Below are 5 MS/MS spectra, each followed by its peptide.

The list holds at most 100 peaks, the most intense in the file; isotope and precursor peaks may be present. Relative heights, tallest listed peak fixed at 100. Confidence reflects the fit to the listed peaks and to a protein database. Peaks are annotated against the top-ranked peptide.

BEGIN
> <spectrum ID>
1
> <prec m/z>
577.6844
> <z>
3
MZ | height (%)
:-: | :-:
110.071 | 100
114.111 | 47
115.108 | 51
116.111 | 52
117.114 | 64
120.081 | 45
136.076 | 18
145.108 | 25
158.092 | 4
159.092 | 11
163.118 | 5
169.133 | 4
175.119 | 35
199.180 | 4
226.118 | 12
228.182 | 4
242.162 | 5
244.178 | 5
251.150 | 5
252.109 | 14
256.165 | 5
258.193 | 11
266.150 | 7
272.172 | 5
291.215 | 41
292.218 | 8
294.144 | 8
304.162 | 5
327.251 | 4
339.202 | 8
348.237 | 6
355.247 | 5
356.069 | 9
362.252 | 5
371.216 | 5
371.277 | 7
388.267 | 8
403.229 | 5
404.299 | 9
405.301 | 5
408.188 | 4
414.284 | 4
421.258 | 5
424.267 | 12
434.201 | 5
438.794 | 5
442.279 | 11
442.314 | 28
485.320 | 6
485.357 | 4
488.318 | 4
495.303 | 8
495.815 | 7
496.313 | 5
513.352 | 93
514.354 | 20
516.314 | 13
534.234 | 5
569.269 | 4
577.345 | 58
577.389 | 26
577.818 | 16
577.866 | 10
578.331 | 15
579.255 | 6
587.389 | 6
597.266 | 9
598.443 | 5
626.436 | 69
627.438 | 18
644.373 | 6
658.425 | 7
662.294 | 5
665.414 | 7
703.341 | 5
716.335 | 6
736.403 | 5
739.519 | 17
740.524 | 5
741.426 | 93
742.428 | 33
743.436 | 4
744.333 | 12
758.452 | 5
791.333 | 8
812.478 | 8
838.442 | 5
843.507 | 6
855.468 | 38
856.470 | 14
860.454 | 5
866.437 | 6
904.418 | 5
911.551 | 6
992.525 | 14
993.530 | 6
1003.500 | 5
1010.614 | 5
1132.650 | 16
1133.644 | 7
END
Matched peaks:
mz,ion
175.119,y1 +R
304.162,y2 +E
403.229,y3 +V
516.314,y4 +L
644.373,y5 +Q
741.426,y6 +P
371.216,y6^2
855.468,y7 +N
992.525,y8 +H
258.193,b1 +[iTRAQ4plex]-L
371.277,b2 +L
442.314,b3 +A
513.352,b4 +A
626.436,b5 +L
739.519,b6 +L
438.794,b7^2 +H
495.815,b8^2 +N
158.092,y1-17
838.442,y7-17
485.357,a4
598.443,a5
226.118,PQ internal
251.150,LH internal
252.109,HN internal
256.165,LAA internal
339.202,PQL internal
110.071,immonium H
145.108,intact tag
114.111,reporter
115.108,reporter
116.111,reporter
117.114,reporter
496.313,b8^2 13C
514.354,b4 13C
627.438,b5 13C
740.524,b6 13C
742.428,y6 13C
743.436,y6 13C2
856.470,y7 13C
993.530,y8 13C
Sequence: [iTRAQ4plex]-LLAALLHNPQLVER
Confidence: 0.99
Competing matches: none
Neutral mass: 1730.031 Da

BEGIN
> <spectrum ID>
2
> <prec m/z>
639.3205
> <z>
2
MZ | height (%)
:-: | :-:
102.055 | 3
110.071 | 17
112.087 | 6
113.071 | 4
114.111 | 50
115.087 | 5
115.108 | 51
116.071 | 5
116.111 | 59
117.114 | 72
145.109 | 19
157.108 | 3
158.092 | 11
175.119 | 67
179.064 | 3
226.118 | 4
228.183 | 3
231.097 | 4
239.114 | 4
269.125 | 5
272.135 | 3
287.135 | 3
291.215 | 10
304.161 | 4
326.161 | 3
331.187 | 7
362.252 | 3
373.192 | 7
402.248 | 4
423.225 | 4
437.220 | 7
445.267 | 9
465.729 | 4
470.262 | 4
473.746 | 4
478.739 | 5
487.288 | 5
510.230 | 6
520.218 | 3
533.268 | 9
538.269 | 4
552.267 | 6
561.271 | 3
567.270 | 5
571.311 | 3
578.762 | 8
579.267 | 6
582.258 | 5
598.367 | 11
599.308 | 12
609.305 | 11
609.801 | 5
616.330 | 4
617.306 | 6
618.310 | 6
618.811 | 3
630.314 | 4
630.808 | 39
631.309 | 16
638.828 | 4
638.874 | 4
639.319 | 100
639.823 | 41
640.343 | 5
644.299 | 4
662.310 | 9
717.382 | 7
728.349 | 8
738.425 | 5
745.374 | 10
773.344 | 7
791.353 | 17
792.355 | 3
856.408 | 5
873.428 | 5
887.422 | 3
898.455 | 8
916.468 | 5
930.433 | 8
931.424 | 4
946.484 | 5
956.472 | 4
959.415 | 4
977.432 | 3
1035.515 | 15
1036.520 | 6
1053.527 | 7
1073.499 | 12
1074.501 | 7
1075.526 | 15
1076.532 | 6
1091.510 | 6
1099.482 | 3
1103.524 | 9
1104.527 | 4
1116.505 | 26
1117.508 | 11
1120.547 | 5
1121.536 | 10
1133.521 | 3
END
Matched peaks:
mz,ion
175.119,y1 +R
304.161,y2 +E
533.268,y4 +QT
662.310,y5 +E
791.353,y6 +E
331.187,b1 +[iTRAQ4plex]-W
487.288,b2 +R
616.330,b3 +E
745.374,b4 +E
373.192,b4^2
873.428,b5 +Q
437.220,b5^2
1103.524,b7 +TE
552.267,b7^2
157.108,y1-18
158.092,y1-17
287.135,y2-17
644.299,y5-18
773.344,y6-18
930.433,y7-17
470.262,b2-17
599.308,b3-17
728.349,b4-17
856.408,b5-17
956.472,b6-18
478.739,b6-18^2
717.382,a4
1075.526,a7
630.314,parent-18^2
630.808,parent-17^2
639.319,parent^2
231.097,TE internal
102.055,immonium E
112.087,immonium R-17
145.109,intact tag
114.111,reporter
115.108,reporter
116.111,reporter
117.114,reporter
631.309,parent-17^2 13C
639.823,parent^2 13C
792.355,y6 13C
1076.532,a7 13C
1104.527,b7 13C
Sequence: [iTRAQ4plex]-WREEQTER
Confidence: 0.99
Competing matches: none
Neutral mass: 1276.626 Da

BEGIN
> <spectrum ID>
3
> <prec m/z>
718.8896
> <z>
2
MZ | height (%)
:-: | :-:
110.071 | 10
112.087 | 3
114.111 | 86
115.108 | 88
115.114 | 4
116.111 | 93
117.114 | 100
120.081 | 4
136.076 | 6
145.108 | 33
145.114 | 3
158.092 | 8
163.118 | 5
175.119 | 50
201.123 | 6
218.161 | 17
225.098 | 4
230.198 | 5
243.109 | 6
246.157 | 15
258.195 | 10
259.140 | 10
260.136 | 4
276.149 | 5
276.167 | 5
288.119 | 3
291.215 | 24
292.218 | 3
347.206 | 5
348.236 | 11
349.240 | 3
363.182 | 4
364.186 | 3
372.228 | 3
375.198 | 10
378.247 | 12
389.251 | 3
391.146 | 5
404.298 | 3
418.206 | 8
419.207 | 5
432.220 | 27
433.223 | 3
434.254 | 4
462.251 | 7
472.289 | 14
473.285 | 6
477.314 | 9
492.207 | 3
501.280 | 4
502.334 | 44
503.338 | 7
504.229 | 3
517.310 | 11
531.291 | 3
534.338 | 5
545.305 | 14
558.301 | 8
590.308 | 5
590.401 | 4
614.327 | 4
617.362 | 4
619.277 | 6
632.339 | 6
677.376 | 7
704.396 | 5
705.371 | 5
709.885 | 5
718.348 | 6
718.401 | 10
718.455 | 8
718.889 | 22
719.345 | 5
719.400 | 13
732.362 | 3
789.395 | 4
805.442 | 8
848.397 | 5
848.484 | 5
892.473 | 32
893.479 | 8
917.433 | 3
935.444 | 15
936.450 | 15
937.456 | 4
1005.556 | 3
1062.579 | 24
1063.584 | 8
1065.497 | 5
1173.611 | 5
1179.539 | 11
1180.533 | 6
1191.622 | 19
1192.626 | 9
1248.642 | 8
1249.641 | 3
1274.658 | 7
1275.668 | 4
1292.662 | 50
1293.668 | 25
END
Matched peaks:
mz,ion
175.119,y1 +R
276.167,y2 +T
389.251,y3 +I
502.334,y4 +I
617.362,y5 +D
704.396,y6 +S
805.442,y7 +T
892.473,y8 +S
1005.556,y9 +I
1062.579,y10 +G
1191.622,y11 +E
246.157,b1 +[iTRAQ4plex]-T
375.198,b2 +E
432.220,b3 +G
545.305,b4 +I
632.339,b5 +S
935.444,b8 +TSD
158.092,y1-17
259.140,y2-17
372.228,y3-17
1173.611,y11-18
614.327,b5-18
917.433,b8-18
218.161,a1
347.206,a2
517.310,a4
709.885,parent-18^2
718.889,parent^2
201.123,IS internal
391.146,STSD internal
112.087,immonium R-17
145.108,intact tag
114.111,reporter
115.108,reporter
115.114,reporter
116.111,reporter
117.114,reporter
433.223,b3 13C
503.338,y4 13C
893.479,y8 13C
936.450,b8 13C
937.456,b8 13C2
1063.584,y10 13C
1192.626,y11 13C
Sequence: [iTRAQ4plex]-TEGISTSDIITR
Confidence: 0.99
Competing matches: none
Neutral mass: 1435.765 Da

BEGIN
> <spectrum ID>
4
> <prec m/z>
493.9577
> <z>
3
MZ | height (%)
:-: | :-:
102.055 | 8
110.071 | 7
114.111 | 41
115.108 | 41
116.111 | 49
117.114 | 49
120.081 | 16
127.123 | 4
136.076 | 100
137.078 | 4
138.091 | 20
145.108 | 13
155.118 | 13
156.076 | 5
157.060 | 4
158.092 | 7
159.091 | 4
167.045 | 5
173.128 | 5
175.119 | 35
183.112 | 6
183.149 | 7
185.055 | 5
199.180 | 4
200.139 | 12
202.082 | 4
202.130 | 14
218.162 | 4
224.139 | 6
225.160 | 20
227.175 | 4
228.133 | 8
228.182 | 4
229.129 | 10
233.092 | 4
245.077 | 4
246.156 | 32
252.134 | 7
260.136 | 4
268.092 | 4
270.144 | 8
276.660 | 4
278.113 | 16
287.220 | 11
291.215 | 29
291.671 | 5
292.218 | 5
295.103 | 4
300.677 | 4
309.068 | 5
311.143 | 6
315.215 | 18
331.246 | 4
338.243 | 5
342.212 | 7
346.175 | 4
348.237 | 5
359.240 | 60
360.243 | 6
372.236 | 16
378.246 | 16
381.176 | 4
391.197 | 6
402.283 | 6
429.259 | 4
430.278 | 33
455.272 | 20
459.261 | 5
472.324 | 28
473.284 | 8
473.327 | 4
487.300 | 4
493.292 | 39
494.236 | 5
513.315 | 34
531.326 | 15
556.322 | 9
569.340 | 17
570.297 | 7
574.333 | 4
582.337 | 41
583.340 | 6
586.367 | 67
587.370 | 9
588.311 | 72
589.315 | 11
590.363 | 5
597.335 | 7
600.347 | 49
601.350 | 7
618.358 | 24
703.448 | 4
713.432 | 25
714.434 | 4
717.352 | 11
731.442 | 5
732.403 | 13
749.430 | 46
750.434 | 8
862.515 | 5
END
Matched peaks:
mz,ion
175.119,y1 +R
472.324,y4 +LLA
586.367,y5 +N
749.430,y6 +Y
862.515,y7 +L
246.156,b1 +[iTRAQ4plex]-T
359.240,b2 +L
430.278,b3 +A
531.326,b4 +T
618.358,b5 +S
731.442,b6 +L
158.092,y1-17
229.129,y2-17
342.212,y3-17
569.340,y5-17
732.403,y6-17
513.315,b4-18
600.347,b5-18
713.432,b6-18
218.162,a1
331.246,a2
402.283,a3
590.363,a5
703.448,a6
199.180,LL-28 internal
200.139,NL-28 internal
227.175,LL internal
228.133,NL internal
278.113,YN internal
391.197,LYN internal
136.076,immonium Y
145.108,intact tag
114.111,reporter
115.108,reporter
116.111,reporter
117.114,reporter
137.078,immonium Y 13C
360.243,b2 13C
473.327,y4 13C
587.370,y5 13C
601.350,b5-18 13C
714.434,b6-18 13C
750.434,y6 13C
Sequence: [iTRAQ4plex]-TLATSLYNLLAR
Confidence: 0.99
Competing matches: none
Neutral mass: 1478.851 Da

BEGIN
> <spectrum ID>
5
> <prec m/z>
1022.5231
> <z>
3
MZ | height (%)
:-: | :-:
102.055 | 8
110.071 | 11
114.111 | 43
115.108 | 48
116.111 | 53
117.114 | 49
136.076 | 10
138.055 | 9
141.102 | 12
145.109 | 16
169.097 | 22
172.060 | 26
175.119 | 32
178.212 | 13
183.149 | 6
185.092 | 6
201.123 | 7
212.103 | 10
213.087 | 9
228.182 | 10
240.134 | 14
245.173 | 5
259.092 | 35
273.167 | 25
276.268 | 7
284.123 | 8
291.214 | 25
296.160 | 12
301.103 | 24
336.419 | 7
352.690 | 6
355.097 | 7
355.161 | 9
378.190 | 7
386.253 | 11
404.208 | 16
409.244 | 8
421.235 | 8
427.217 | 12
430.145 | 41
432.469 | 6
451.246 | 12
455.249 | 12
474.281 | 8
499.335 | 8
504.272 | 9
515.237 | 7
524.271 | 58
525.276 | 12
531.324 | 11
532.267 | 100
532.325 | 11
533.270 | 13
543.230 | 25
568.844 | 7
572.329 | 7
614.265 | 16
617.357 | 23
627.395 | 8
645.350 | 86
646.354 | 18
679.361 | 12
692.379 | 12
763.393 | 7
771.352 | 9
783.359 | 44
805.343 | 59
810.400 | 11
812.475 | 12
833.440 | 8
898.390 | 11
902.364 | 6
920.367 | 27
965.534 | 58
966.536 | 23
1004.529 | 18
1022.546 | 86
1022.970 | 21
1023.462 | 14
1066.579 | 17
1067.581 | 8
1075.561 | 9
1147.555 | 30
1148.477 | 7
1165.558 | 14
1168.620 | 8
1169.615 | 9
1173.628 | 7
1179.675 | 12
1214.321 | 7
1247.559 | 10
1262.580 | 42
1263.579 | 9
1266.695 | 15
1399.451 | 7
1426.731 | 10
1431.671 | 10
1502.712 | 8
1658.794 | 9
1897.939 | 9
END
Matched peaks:
mz,ion
175.119,y1 +R
474.281,y3 +WL
965.534,y8
1066.579,y9 +T
1179.675,y10 +L
1266.695,y11 +S
1426.731,y12 +C[Carbamidomethyl]
1658.794,y14 +MT
1897.939,y17 +PAA
273.167,b1 +[iTRAQ4plex]-Q
404.208,b2 +M
532.267,b3 +Q
645.350,b4 +L
1168.620,b9
515.237,b3-17
245.173,a1
504.272,a3
617.357,a4
240.134,PAA internal
284.123,DPA internal
296.160,PPT internal
355.161,DPAA internal
409.244,LPPT internal
427.217,PTLD internal
524.271,PPTLD internal
110.071,immonium H
145.109,intact tag
114.111,reporter
115.108,reporter
116.111,reporter
117.114,reporter
525.276,PPTLD internal 13C
533.270,b3 13C
646.354,b4 13C
966.536,y8 13C
1067.581,y9 13C
1169.615,b9 13C
Sequence: [iTRAQ4plex]-QMQLPPTLDPAAMTC[Carbamidomethyl]SLTPSGHLWLR
Confidence: 0.99
Competing matches: none
Neutral mass: 3064.547 Da

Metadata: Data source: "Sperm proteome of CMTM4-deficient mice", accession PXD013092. The sample was sourced from Mus musculus. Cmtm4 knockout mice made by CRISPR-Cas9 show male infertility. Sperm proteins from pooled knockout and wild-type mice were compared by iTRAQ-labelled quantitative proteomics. Experimental condition: material: sperm; itraq mix: Cmtm4 knockout and wild type. The digesting enzyme was trypsin. MS instrument: Q Exactive.